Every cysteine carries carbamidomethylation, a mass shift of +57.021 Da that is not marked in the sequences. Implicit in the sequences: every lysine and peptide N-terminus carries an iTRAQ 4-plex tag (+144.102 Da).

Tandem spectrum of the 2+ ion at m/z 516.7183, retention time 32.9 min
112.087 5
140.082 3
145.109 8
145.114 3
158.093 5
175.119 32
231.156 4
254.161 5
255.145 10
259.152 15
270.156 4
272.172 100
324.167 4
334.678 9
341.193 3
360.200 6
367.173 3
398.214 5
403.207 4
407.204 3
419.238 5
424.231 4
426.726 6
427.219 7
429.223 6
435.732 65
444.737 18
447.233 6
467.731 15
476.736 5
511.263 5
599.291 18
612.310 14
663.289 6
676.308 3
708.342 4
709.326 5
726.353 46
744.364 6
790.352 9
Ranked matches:
* NTSM(+15.99)S(+79.97)PR (secure)
Monoisotopic mass: 1031.4229 Da | Mass error: -0.8 ppm | Organism: Mus musculus | Observed mass: 1031.422 Da
Assignments: 112.087: imm R-NH3; 145.109: intact tag; 158.093: y_1-NH3; 175.119: y_1; 231.156: a_1; 254.161: y_2-H2O; 255.145: y_2-NH3; 259.152: b_1; 272.172: y_2; 341.193: y_3-H3PO4; 360.200: b_2; 419.238: a_3; 429.223: b_3-H2O; 447.233: b_3; 467.731: precursor-H3PO4(2+); 663.289: b_5-H3PO4; 676.308: y_6-H3PO4

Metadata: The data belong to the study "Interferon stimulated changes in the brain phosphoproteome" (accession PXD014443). Sample organism: Mus musculus. Experimental condition: material: primary astrocytes; extract: singly phosphorylated peptides; fraction: 2. Proteolysis was carried out with trypsin. Data acquired on Q Exactive.